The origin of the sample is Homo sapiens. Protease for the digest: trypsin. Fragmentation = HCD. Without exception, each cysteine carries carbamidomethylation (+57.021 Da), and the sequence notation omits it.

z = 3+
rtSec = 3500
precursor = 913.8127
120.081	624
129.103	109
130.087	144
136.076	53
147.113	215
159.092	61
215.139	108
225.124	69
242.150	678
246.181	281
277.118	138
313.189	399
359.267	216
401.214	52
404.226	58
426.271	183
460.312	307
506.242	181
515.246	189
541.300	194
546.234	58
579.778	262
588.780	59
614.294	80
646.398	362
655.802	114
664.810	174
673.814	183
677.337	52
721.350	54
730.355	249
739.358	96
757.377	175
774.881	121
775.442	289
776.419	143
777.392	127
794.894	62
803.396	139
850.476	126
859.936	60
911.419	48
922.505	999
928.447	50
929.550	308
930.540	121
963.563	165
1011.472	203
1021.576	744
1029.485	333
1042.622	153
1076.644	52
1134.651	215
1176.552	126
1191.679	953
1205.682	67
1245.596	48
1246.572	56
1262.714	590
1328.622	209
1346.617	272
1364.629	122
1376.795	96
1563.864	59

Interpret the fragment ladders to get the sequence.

The precursor ion (m/z 913.8127, charge 3+) has a neutral mass of 2738.416 Da.

The y ladder begins at 19.018 (water plus a proton) and is read from the C-terminus:
y1 147.113: +128.095 = K
y2 246.181: +99.068 = V
y3 359.267: +113.086 = L/I
y4 460.312: +101.045 = T
y5 646.398: +186.086 = W
y6 775.442: +129.044 = E
y7 922.505: +147.063 = F
y8 1021.576: +99.071 = V
y9 1134.651: +113.075 = L/I
y10 1191.679: +57.028 = G
y11 1262.714: +71.035 = A
y(n) 1563.864: +301.150 = a gap that this step does not resolve
Difference between MH+ and the last y ion: 1175.56 = a gap that this step does not resolve

b ions read from the N-terminal end; the starting point is a proton (1.007):
b2 242.150: +241.143 = a gap that could be L/I + Q
b3 313.189: +71.039 = A
b4 426.271: +113.082 = L/I
b5 541.300: +115.029 = D
b7 757.377: +216.077 = a gap that could be D + T, or E + S
b9 928.447: +171.070 = a gap that could be G + N
b10 1029.485: +101.038 = T
b11 1176.552: +147.067 = F
b13 1364.629: +188.077 = a gap that could be G + M, or S + T

b 1364.629 plus y 1262.714 differs from the neutral mass plus two protons by 113.09 = L/I

Putting the steps together: <gap 241.143>ALD<gap 216.077><gap 171.070>TF<gap 188.077>LAGLVFEWTLVK. This is not a full sequence. Any L could be I.

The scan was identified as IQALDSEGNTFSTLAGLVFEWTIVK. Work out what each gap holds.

The gap of 241.143 is IQ, calculated 241.143.
The gap of 216.077 is SE, calculated 216.075.
The gap of 171.070 is GN, calculated 171.064.
The gap of 188.077 is ST, calculated 188.080.
Its calculated mass is 2738.417 Da, and the precursor gives 2738.416.

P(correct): 99%
Explained peaks:
120.081 imm F
129.103 y1-H2O
130.087 y1-NH3
147.113 y1
159.092 imm W
215.139 int TL
225.124 b2-NH3
242.150 b2
246.181 y2
277.118 int FE
313.189 b3
359.267 y3
426.271 b4
460.312 y4
541.300 b5
646.398 y5
739.358 b7-H2O
757.377 b7
775.442 y6
911.419 b9-NH3
922.505 y7
928.447 b9
1011.472 b10-H2O
1021.576 y8
1029.485 b10
1134.651 y9
1176.552 b11
1191.679 y10
1245.596 b12-H2O
1246.572 b12-NH3
1262.714 y11
1346.617 b13-H2O
1364.629 b13
1563.864 y14